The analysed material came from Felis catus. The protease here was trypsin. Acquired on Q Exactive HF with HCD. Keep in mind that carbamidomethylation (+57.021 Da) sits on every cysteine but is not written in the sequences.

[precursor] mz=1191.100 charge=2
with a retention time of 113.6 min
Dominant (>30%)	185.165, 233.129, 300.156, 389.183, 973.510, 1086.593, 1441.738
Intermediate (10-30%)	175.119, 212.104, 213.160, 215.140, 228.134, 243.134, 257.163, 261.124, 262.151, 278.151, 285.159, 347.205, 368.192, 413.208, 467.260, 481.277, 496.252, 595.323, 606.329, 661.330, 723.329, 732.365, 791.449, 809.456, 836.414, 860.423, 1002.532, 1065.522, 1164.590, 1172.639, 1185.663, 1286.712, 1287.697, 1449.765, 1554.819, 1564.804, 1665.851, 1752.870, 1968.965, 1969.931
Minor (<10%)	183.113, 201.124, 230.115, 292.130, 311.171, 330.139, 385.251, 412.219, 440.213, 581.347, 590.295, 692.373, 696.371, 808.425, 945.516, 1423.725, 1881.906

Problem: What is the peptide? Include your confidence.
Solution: LEGLSESTDYTVLLQAAQDTAR
Certainty: very high, 99%

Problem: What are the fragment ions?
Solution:
* 175.119 = y(1)
* 215.140 = a(2)
* 243.134 = b(2)
* 300.156 = b(3)
* 347.205 = y(3)
* 590.295 = y(5)
* 661.330 = y(6)
* 732.365 = y(7)
* 860.423 = y(8)
* 973.510 = y(9)
* 1086.593 = y(10)
* 1185.663 = y(11)
* 1286.712 = y(12)
* 1449.765 = y(13)
* 1564.804 = y(14)
* 1665.851 = y(15)
* 1752.870 = y(16)
* 1881.906 = y(17)
* 1968.965 = y(18)

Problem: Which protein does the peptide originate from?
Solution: Tenascin R (TNR, A0ABI7WG18), residues 1096 to 1117.

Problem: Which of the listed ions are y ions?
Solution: y1, y3, y5, y6, y7, y8, y9, y10, y11, y12, y13, y14, y15, y16, y17 and y18.

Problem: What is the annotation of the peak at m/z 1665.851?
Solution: The ion at m/z 1665.851 is y(15), corresponding to the last 15 residues (TDYTVLLQAAQDTAR), charge 1+.

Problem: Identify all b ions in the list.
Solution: b2 and b3.